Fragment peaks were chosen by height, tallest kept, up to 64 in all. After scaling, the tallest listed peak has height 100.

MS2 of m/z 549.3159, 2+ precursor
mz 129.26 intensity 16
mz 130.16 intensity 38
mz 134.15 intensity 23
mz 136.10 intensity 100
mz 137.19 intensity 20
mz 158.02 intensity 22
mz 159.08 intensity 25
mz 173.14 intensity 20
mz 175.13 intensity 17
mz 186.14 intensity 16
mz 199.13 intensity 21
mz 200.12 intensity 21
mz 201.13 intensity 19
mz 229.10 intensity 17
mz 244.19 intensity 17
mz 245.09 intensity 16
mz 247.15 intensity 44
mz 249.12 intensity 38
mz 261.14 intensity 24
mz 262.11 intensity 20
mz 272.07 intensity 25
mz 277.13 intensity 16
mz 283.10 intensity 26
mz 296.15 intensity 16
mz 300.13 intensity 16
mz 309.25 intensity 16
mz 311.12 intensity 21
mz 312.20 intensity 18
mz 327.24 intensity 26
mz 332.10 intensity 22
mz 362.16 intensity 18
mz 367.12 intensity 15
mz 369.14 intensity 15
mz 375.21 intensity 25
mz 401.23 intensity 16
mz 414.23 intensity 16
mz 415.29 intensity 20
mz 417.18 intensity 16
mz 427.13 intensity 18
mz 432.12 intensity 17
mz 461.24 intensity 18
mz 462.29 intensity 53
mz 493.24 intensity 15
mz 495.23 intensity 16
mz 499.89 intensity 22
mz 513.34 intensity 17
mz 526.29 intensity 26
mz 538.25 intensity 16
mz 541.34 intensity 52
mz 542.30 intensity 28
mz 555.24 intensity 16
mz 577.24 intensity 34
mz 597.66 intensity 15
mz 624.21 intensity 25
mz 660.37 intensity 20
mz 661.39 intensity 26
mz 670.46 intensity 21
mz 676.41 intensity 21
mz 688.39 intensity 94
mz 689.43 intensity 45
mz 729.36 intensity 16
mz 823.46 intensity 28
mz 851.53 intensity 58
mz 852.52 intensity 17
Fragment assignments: y1+ +D = 134.15, y2+ +L = 247.15, b3+ +KVV = 327.24, b5+ +TL = 541.34, b6+ +F = 688.39, b7+ +Y = 851.53, y2-H2O+ = 229.10, b3-H2O+ = 309.25, a2+ = 200.12, b6-H2O+ or y5+ = 670.46, Y immonium = 136.10, b6+ iso1 = 689.43, b7+ iso1 = 852.52
Top candidate: KVVTLFYLD 0.99
Chemical formula: C54H84N10O14 | Calculated mass: 1096.6168 Da | Error: +0.4 ppm | Share of listed intensity explained: 33% | Organism: Trichodesmium erythraeum | Observed mass: 1096.617 Da | Order taken from the database: K1-V3, T4-L5

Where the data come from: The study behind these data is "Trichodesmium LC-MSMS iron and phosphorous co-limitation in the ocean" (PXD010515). Derived from Trichodesmium erythraeum IMS101. Peptides were generated by digestion with trypsin. Source instrument: Orbitrap Fusion. The fragment scans are low resolution (about ±0.5 m/z).